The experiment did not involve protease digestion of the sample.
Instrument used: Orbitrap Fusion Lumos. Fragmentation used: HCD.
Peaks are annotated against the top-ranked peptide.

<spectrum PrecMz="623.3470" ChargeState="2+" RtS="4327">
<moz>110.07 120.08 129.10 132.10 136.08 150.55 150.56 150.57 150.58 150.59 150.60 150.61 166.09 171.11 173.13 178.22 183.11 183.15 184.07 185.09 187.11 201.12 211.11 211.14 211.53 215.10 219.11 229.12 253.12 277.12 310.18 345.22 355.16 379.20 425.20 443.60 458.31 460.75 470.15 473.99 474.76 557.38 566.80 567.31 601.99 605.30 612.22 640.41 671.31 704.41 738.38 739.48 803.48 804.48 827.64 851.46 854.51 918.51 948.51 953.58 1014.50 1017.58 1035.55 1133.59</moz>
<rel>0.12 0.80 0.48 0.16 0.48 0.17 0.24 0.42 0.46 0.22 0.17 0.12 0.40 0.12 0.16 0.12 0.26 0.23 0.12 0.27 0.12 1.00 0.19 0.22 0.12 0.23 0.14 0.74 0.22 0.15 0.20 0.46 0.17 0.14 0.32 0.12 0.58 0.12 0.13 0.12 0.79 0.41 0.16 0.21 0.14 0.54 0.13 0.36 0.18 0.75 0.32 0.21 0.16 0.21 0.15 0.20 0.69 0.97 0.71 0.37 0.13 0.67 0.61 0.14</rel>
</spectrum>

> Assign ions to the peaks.
132.10 y1; 201.12 a2; 211.11 b2-H2O; 229.12 b2; 310.18 b3-H2O; 345.22 y3; 425.20 b4-H2O; 458.31 y4; 557.38 y5; 640.41 y6-CH4SO; 671.31 b6-H2O; 704.41 y6; 739.48 y7-CH4SO; 803.48 y7; 854.51 y8-CH4SO; 918.51 y8; 953.58 y9-CH4SO; 1017.58 y9

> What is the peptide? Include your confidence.
EVVDVM[Oxidation]VIGRL [confident]

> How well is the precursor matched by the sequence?
The calculated m/z comes out at 623.3472, for an error of -0.3 ppm.